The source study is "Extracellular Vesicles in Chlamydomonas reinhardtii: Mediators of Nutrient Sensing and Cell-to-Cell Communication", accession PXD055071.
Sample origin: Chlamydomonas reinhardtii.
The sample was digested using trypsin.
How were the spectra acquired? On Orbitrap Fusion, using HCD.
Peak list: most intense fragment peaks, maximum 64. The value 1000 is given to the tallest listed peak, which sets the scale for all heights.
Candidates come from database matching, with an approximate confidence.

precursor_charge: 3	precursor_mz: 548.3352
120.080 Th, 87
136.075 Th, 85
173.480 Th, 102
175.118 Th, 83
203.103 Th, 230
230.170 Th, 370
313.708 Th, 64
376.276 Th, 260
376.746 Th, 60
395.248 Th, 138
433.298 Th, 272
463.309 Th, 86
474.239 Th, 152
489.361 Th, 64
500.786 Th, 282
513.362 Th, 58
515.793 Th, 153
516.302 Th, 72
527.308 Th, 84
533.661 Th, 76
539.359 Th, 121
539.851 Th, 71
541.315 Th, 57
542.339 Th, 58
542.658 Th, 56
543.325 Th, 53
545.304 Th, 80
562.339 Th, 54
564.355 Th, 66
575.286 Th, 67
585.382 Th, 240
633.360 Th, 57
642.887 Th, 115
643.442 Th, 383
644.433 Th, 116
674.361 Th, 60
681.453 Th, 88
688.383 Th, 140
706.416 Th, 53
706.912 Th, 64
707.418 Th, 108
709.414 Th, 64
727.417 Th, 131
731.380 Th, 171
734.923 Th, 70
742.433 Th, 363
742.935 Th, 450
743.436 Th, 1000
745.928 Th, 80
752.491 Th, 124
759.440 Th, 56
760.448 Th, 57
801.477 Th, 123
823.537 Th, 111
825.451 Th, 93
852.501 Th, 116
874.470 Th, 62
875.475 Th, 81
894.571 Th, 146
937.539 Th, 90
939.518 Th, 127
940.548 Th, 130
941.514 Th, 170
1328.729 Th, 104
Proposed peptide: (+229.16)-EDTVGLRPLGK(+229.16)
Confidence in the match: 99%
Also possible: none in contention
Theoretical neutral mass: 1641.9820 Da
Backbone bonds with an ion: 8 of 10
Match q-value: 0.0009
Interpreted peaks:
whole tag: 230.170
y4-NH3++: 313.708
y1+: 376.276
y2+: 433.298
b2+: 474.239
b7++: 500.786
precursor-H2O+++: 542.339
precursor-NH3+++: 542.658
b3+: 575.286
y9++: 585.382
y10++: 642.887
y4+: 643.442
b4+: 674.361
b5+: 731.380